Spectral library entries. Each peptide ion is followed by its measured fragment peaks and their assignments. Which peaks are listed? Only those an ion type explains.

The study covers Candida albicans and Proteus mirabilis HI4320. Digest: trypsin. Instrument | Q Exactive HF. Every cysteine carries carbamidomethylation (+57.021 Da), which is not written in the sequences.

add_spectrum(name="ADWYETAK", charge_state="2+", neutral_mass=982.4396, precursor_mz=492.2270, mz_array=np.array([129.102, 130.086, 136.076, 147.112, 159.076, 159.091, 187.071, 200.139, 201.124, 218.150, 319.197, 376.150, 394.160, 430.230, 448.241, 611.305]), intensity_array=np.array([43, 22, 100, 35, 16, 78, 7, 6, 5, 14, 22, 10, 7, 10, 13, 21]), ion=["y1-H2O", "y1-NH3", "imm. Y", "y1", "a2", "imm. W", "b2", "y2-H2O", "y2-NH3", "y2", "y3", "int(YET-H2O)", "int(YET)", "y4-H2O", "y4", "y5"])
Confidence in the match: 0.99

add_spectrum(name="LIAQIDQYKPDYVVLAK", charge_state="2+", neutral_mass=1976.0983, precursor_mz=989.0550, mz_array=np.array([129.102, 130.087, 136.076, 147.113, 199.181, 200.103, 213.087, 218.150, 227.175, 244.093, 298.214, 313.187, 331.236, 376.151, 426.273, 430.300, 475.218, 574.289, 692.435, 904.515, 1032.600]), intensity_array=np.array([68, 30, 18, 45, 100, 57, 13, 39, 92, 24, 23, 40, 30, 41, 27, 27, 27, 15, 15, 30, 17]), ion=["y1-H2O", "y1-NH3", "imm. Y", "y1", "a2", "int(AQ)", "int(PD)", "y2", "b2", "int(DQ)", "b3", "int(IAQ)", "y3", "int(PDY)", "b4", "y4", "int(PDYV)", "int(PDYVV)", "y6", "y8", "y9"])
Confidence in the match: 0.99

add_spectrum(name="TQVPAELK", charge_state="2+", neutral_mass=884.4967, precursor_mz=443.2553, mz_array=np.array([129.102, 130.087, 147.113, 202.119, 212.103, 213.088, 230.114, 242.187, 260.197, 268.166, 298.140, 314.172, 329.184, 371.229, 389.240, 397.208, 411.224, 460.276, 539.322, 557.331, 656.399, 767.430]), intensity_array=np.array([33, 21, 30, 7, 12, 4, 100, 6, 32, 4, 92, 5, 5, 23, 13, 15, 29, 14, 4, 64, 19, 4]), ion=["y1-H2O", "y1-NH3", "y1", "a2", "b2-H2O", "b2-NH3", "b2", "y2-H2O", "y2", "int(VPA)", "int(PAE)", "int(AEL)", "b3", "y3-H2O", "y3", "int(VPAE)", "int(PAEL)", "y4", "y5-H2O", "y5", "y6", "y7-NH3"])
Confidence in the match: 0.99

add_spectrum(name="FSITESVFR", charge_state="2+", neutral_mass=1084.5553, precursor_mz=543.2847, mz_array=np.array([120.081, 158.092, 173.128, 175.118, 183.112, 201.123, 207.112, 217.098, 231.095, 235.107, 305.160, 508.288, 637.326, 738.377, 851.463, 938.495]), intensity_array=np.array([100, 10, 12, 34, 16, 66, 14, 8, 7, 23, 15, 17, 12, 35, 10, 12]), ion=["imm. F", "y1-NH3", "int(SI-CO)", "y1", "int(SI-H2O)", "int(SI)", "a2", "b2-H2O", "int(TE)", "b2", "y2-NH3", "y4", "y5", "y6", "y7", "y8"])
Confidence in the match: 0.99